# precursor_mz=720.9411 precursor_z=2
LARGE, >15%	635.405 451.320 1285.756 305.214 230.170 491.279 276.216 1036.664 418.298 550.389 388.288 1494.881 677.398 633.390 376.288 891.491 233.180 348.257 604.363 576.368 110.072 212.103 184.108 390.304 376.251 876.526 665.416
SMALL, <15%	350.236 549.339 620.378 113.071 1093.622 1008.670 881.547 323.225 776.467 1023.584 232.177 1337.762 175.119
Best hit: [TMTpro]-LMQVDVK[TMTpro]
Confidence: 0.99
Other contenders: -
Modified residues: a TMTpro tag on the N-terminus and a TMTpro tag on K7 | Mass error: +0.6 ppm | Bond coverage: 6 of 6 | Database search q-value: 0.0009 | From protein: sphinganine-1-phosphate aldolase (LOC103062874, A0A9F2R0T2) | Organism: Python bivittatus | Order not fixed by the main ion series: none
Peak annotations: {"y1": 451.320, "cleaved tag": 305.214, "b1": 418.298, "y2": 550.389, "b3": 677.398, "b5": 891.491, "a1": 390.304, "y3": 665.416, "b2": 549.339, "b4": 776.467, "y6": 1023.584}

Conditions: Organism(s): Python bivittatus. Experimental condition: material: heart ventricle tissue; mixed: pooled feeding timepoints (TMT multiplex). The proteins were cleaved with trypsin. Analysis was carried out on Q Exactive HF-X. Processing: isotope clusters collapsed and converted to charge 1; other peaks left as measured.